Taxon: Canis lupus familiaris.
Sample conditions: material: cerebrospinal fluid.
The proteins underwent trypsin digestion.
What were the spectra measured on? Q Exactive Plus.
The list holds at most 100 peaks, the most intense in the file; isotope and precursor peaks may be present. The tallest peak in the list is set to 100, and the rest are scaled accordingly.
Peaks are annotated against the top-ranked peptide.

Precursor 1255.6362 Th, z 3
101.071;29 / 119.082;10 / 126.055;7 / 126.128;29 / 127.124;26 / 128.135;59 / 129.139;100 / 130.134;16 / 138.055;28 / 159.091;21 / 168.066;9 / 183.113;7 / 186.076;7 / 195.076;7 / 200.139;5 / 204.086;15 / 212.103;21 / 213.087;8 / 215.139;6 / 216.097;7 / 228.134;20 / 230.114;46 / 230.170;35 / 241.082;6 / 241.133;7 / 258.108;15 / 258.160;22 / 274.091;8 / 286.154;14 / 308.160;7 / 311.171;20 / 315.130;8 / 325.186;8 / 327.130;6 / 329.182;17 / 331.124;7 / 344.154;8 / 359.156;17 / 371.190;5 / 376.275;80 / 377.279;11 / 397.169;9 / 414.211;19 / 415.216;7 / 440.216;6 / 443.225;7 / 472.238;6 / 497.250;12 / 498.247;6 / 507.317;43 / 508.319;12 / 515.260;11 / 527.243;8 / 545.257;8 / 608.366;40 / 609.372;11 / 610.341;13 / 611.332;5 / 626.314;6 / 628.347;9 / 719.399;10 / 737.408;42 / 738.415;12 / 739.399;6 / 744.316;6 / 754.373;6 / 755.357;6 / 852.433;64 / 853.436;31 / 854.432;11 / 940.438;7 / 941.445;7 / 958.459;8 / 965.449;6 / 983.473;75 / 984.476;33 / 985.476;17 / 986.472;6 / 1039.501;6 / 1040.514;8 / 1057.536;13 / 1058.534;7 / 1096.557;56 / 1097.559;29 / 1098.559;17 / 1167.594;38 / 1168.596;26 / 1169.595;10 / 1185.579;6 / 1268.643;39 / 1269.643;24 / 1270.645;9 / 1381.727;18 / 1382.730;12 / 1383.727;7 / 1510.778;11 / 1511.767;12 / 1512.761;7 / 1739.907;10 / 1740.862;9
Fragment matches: reporter ion (129.139), y1 (376.275), y6 (983.473), y5 (852.433), reporter ion (128.135), y7 (1096.557), int. QT (230.114), y2 (507.317), y4 (737.408), y3 (608.366), y9 (1268.643), y8 (1167.594), tag ion (230.170), y6 M+1 (984.476), y5 M+1 (853.436), reporter ion (126.128), y7 M+1 (1097.559), imm. Q (101.071), reporter ion (127.124), y8 M+1 (1168.596), y9 M+1 (1269.643), a2 (258.160), imm. W (159.091), int. QT-H2O (212.103), int. VQT-H2O (311.171), int. VQ (228.134), b3 (414.211), y10 (1381.727), y6 M+2 (985.476), y7 M+2 (1098.559), int. TQE (359.156), int. VQT (329.182), reporter ion (130.134), int. QE (258.108), b2 (286.154), b5-H2O (610.341), b9 (1057.536), y4 M+1 (738.415), b4-H2O (497.250), y10 M+1 (1382.730), y2 M+1 (508.319), y3 M+1 (609.372), y1 M+1 (377.279), y5 M+2 (854.432), y11 (1510.778), b4 (515.260), y4-H2O (719.399), y8 M+2 (1169.595), y9 M+2 (1270.645), b5 (628.347), int. QEG (315.130), b8 (958.459), int. NTQ (344.154), b9-NH3 (1040.514), b8-H2O (940.438), b9 M+1 (1058.534), int. SDQ (331.124), int. NTQV (443.225), y10 M+2 (1383.727), b8-H2O M+1 (941.445), int. ELTA (415.216), int. NT (216.097), y6 M+3 (986.472), int. TQEL (472.238), y6-H2O (965.449), b10 (1185.579), y9-NH3++ (626.314), int. TL (215.139), int. VQ-CO (200.139), int. QEL (371.190)
Assignment: WVQTLSDQVQEGVLNTQVTQELTALMDETMK[+229.1629]
Assignment confidence: confident
PTMs: a TMT 6/10/11-plex tag on K31
Chemical formula: C159[13C]4H267N40[15N]O56S2
Calculated monoisotopic mass: 3763.8851 Da
Precursor mass error: +0.4 ppm
Bond coverage: 18 of 30
Order taken from the database: W1-V2, S6-Q8, E11-Q20